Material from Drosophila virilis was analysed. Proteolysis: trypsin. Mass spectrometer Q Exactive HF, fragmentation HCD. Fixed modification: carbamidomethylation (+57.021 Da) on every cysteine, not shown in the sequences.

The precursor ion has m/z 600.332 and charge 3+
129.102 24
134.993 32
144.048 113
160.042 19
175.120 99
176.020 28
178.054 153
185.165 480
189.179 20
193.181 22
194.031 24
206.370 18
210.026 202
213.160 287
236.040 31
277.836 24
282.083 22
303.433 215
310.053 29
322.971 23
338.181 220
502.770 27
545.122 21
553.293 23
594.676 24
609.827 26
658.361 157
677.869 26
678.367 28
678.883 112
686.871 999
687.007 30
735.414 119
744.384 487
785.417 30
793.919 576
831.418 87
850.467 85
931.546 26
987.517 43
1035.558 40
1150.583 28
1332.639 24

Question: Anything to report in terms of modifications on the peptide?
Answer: No, nothing to report.

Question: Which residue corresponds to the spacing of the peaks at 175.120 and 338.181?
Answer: Difference 163.061, in line with tyrosine (Y) (residue mass 163.063).

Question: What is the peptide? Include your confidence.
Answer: VLVDGPLTGVPRQEYR
Match confidence: near certain, 99%
Runners-up: none found

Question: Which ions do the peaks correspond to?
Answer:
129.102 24 ?
134.993 32 ?
144.048 113 ?
160.042 19 ?
175.120 99 y1
176.020 28 ?
178.054 153 ?
185.165 480 a2
189.179 20 ?
193.181 22 ?
194.031 24 ?
206.370 18 ?
210.026 202 ?
213.160 287 b2
236.040 31 ?
277.836 24 ?
282.083 22 ?
303.433 215 ?
310.053 29 ?
322.971 23 ?
338.181 220 y2
502.770 27 y8(2+)
545.122 21 ?
553.293 23 y9(2+)
594.676 24 ?
609.827 26 y10(2+)
658.361 157 y11(2+)
677.869 26 y12-H2O(2+)
678.367 28 y12-H2O(2+) 13C
678.883 112 ?
686.871 999 y12(2+)
687.007 30 ?
735.414 119 ?
744.384 487 y13(2+)
785.417 30 ?
793.919 576 y14(2+)
831.418 87 y6-NH3
850.467 85 y15(2+)
931.546 26 ?
987.517 43 ?
1035.558 40 ?
1150.583 28 ?
1332.639 24 ?

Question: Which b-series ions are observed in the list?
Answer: b2.